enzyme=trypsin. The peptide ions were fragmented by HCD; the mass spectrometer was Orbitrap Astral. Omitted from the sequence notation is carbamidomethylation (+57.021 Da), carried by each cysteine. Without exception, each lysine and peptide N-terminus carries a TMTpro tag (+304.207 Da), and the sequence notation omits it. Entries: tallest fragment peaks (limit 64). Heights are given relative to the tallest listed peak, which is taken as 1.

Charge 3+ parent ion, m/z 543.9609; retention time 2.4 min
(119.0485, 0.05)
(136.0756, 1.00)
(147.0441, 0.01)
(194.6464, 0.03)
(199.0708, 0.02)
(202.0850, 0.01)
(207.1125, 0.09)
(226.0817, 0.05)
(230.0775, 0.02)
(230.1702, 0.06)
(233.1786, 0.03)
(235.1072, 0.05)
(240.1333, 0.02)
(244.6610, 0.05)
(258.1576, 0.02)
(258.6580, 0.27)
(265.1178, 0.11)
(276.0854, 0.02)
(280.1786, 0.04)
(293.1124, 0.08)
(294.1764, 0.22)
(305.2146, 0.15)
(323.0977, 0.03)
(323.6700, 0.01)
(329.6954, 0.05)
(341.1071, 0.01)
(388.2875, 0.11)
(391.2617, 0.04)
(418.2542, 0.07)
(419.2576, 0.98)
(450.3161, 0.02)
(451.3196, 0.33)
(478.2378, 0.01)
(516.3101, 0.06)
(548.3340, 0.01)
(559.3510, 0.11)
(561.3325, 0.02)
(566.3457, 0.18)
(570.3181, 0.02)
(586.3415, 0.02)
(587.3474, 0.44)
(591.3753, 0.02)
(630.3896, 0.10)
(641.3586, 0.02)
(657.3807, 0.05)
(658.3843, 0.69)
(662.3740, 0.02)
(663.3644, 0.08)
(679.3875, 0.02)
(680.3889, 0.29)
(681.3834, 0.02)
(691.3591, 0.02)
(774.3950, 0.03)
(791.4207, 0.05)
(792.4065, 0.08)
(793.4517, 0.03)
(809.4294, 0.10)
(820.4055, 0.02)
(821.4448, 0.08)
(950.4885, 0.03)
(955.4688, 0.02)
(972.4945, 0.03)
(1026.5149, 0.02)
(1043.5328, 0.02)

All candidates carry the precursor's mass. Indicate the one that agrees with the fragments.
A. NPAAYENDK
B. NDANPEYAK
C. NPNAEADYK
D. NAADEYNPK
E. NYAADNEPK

(A)

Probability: 99%
Peak assignments: 136.0756 = immonium Y, 207.1125 = int(AY-CO), 230.0775 = int(ND), 235.1072 = int(AY), 240.1333 = int(PAA), 265.1178 = int(YE-CO), 293.1124 = int(YE), 305.2146 = tag ion, 391.2617 = a1, 419.2576 = b1, 451.3196 = y1, 478.2378 = y5-NH3(2+), 516.3101 = b2, 548.3340 = y2-H2O, 559.3510 = a3, 566.3457 = y2, 570.3181 = b3-NH3, 587.3474 = b3, 630.3896 = a4, 641.3586 = b4-NH3, 658.3843 = b4, 662.3740 = y3-H2O, 663.3644 = y3-NH3, 680.3889 = y3, 791.4207 = y4-H2O, 792.4065 = y4-NH3, 793.4517 = a5, 809.4294 = y4, 821.4448 = b5, 950.4885 = b6, 955.4688 = y5-NH3, 972.4945 = y5, 1026.5149 = y6-NH3, 1043.5328 = y6